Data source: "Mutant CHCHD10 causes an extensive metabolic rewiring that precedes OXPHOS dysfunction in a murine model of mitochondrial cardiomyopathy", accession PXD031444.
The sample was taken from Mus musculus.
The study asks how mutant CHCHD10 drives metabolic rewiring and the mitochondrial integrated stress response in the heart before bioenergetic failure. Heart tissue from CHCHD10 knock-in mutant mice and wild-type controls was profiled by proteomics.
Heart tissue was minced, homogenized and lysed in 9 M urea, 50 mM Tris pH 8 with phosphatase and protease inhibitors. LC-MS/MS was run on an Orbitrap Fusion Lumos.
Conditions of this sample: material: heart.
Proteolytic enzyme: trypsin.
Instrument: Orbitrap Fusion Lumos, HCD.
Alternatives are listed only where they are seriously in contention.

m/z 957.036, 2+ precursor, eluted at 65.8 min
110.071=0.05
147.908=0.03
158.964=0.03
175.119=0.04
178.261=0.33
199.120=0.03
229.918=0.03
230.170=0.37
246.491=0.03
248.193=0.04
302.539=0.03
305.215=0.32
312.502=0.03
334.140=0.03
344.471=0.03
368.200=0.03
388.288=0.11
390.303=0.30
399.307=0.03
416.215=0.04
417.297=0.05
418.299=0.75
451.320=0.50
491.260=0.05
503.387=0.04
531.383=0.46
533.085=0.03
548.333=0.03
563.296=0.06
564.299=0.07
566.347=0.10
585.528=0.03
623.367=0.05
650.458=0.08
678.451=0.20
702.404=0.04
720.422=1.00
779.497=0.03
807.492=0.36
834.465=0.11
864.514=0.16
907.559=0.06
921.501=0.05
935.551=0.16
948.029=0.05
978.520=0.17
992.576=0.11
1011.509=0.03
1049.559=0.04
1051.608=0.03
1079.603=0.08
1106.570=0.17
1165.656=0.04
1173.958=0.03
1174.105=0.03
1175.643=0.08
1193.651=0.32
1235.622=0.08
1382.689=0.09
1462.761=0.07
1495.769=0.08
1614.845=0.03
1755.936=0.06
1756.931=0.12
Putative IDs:
1. [+304.2071]-LLFEGAGSNPGDK[+304.2071] (confident, 99%)
Calculated monoisotopic mass: 1912.0551 Da; Matched intensity: 77%; Organism: Mus musculus
Marked peaks: 451.320 y1, 566.347 y2, 623.367 y3, 720.422 y4, 834.465 y5, 921.501 y6, 978.520 y7, 1049.559 y8, 1106.570 y9, 1235.622 y10, 1382.689 y11, 1495.769 y12, 418.299 b1, 531.383 b2, 678.451 b3, 807.492 b4, 864.514 b5, 935.551 b6, 992.576 b7, 1079.603 b8, 1193.651 b9, 1462.761 b12, 548.333 y2-H2O, 702.404 y4-H2O, 1175.643 b9-H2O, 390.303 a1, 503.387 a2, 650.458 a3, 779.497 a4, 907.559 a6, 1051.608 a8, 1165.656 a9, 948.029 p-H2O++, 334.140 internal FEG, 305.215 cleaved tag